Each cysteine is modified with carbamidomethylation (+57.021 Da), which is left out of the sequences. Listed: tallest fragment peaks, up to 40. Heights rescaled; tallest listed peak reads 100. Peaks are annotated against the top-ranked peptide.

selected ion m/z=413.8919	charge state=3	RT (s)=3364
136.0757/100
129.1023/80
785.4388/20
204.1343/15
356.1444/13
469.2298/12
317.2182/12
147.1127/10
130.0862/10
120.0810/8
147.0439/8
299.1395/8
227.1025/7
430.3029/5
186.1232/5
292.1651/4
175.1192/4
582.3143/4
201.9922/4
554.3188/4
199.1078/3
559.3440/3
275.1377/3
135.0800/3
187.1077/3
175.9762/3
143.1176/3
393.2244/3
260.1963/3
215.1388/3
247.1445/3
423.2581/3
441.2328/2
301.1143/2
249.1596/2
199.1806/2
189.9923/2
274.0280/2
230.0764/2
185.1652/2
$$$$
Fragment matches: 147.1127: y1, 204.1343: y2, 317.2182: y3, 430.3029: y4, 559.3440: y5, 785.4388: y7, 393.2244: y7²⁺, 129.1023: y1-H2O, 130.0862: y1-NH3, 186.1232: y2-H2O, 187.1077: y2-NH3, 299.1395: a2, 199.1078: int(PE-CO), 227.1025: int(PE), 292.1651: int(YK), 356.1444: int(PEE), 469.2298: int(PEEL), 582.3143: int(PEELL), 136.0757: imm. Y
Matches:
1. YYKPEELLGK (very high)
Modified residues: none
Formula: C59H90N12O17
Bonds covered: 6 of 9
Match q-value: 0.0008
Observed mass: 1238.654 Da
Stretches of unproven order: Y1-K3, P4-E5

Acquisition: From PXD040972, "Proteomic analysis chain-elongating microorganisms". The enzyme used for digestion was trypsin. These are HCD spectra acquired on Q Exactive.